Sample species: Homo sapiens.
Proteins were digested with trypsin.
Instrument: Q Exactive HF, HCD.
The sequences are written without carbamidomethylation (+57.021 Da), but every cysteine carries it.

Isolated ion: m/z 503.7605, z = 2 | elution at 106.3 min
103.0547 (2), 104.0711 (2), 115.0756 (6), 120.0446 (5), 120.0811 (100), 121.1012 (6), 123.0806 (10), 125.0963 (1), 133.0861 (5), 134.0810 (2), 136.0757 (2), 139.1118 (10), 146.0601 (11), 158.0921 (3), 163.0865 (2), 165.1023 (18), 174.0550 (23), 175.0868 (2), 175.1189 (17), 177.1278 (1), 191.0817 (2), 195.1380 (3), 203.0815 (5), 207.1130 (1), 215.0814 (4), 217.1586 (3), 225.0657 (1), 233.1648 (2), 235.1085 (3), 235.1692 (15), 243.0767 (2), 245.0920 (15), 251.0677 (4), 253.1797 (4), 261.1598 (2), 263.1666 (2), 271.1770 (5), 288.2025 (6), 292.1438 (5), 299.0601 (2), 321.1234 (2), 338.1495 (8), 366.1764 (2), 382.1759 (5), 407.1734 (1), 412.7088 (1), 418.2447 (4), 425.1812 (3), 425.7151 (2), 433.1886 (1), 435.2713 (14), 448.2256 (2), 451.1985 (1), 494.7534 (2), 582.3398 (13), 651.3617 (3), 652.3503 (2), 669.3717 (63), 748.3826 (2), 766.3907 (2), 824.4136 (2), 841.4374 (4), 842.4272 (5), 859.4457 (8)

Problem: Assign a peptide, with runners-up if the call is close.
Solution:
1. FW[Trp->Kynurenin]SFFLR: 90%

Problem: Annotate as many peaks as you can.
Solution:
120.0811 immonium F
158.0921 y1-17
175.1189 y1
207.1130 internal SF-28
233.1648 internal FL-28
235.1085 internal SF
261.1598 internal FL
271.1770 y2-17
288.2025 y2
338.1495 b2
382.1759 internal SFF
407.1734 b3-18
418.2447 y3-17
425.1812 b3
435.2713 y3
494.7534 precursor-18^2
582.3398 y4
651.3617 y5-18
652.3503 y5-17
669.3717 y5
841.4374 y6-18
842.4272 y6-17
859.4457 y6

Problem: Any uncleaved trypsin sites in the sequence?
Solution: Zero.

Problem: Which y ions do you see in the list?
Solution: y1, y2, y3, y4, y5 and y6.

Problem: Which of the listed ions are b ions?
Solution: b2 and b3.